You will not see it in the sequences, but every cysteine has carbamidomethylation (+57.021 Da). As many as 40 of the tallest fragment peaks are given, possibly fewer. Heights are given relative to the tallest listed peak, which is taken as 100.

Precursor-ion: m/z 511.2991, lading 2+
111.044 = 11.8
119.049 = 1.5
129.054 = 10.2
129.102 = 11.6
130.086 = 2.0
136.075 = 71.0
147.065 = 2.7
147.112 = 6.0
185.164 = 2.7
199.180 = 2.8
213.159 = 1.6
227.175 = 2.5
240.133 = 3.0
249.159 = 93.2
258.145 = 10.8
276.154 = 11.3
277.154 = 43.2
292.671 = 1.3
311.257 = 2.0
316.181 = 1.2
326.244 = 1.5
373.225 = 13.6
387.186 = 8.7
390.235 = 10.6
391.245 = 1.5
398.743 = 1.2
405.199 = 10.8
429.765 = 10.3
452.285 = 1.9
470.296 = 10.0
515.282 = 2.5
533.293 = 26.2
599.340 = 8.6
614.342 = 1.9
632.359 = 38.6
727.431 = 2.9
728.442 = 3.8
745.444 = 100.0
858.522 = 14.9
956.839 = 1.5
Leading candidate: YLLVKEEK, probability 99%
PTMs: none
Formula: C48H80N10O14
Mass error: -1.9 ppm
From protein: Collectin-11 (COLEC11, Q9BWP8)
Position in protein: 154-161
Species: Homo sapiens
Stretches of unproven order: none
What each peak is: 129.102 [y1-18]; 130.086 [y1-17]; 136.075 [Imm-Y]; 147.112 [y1]; 185.164 [int. LV-28]; 199.180 [int. LL-28]; 213.159 [int. LV]; 227.175 [int. LL]; 249.159 [a2]; 258.145 [y2-18]; 276.154 [y2]; 277.154 [b2]; 326.244 [int. LLV]; 373.225 [y6^2]; 387.186 [y3-18]; 390.235 [b3]; 405.199 [y3]; 429.765 [y7^2]; 470.296 [int. LVKE]; 515.282 [y4-18]; 533.293 [y4]; 614.342 [y5-18]; 632.359 [y5]; 727.431 [y6-18]; 728.442 [b6-18]; 745.444 [y6]; 858.522 [y7]

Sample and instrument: The sample material stems from Homo sapiens. MS2 fragmentation method: HCD.